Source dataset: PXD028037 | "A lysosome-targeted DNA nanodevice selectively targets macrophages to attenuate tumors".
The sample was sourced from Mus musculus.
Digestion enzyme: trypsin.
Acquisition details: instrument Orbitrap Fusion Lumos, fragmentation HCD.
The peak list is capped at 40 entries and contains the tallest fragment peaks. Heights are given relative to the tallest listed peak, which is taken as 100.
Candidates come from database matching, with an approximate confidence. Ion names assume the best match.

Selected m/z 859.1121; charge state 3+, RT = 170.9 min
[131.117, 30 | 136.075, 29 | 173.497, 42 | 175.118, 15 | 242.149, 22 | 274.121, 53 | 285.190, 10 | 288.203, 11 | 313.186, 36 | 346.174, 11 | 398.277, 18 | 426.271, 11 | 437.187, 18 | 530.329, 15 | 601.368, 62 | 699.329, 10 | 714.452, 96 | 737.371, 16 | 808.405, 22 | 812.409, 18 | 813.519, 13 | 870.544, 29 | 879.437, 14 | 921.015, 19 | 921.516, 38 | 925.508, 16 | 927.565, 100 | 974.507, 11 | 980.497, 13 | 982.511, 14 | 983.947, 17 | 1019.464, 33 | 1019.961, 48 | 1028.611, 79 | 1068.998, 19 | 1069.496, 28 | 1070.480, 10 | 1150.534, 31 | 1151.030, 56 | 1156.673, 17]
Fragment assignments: 175.118 (y1+ +R), 288.203 (y2+ +L), 530.329 (y4+ +EI), 601.368 (y5+ +A), 714.452 (y6+ +I), 813.519 (y7+ +V), 870.544 (y8+ +G), 927.565 (y9+ +G), 1028.611 (y10+ +T), 1156.673 (y11+ +Q), 242.149 (b3+ +IGA), 313.186 (b4+ +A), 426.271 (b5+ +I), 812.409 (b8+ +QEE), 925.508 (b9+ +L), 982.511 (b10+ +G), 285.190 (a4+), 398.277 (a5+), 136.075 (Y immonium)
Top candidate: IGAAIQEELGYNC[Carbamidomethyl]QTGGVIAEILR (confidence 0.99)
PTMs: carbamidomethylation on C13
Elemental formula: C111H183N31O37S
Calculated mass: 2574.3112 Da
Cleavages seen: 16 of 23
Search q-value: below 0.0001
From protein: Nucleolar protein 56 (Nop56, Q9D6Z1)
Organism: Mus musculus
Measured neutral mass: 2574.314 Da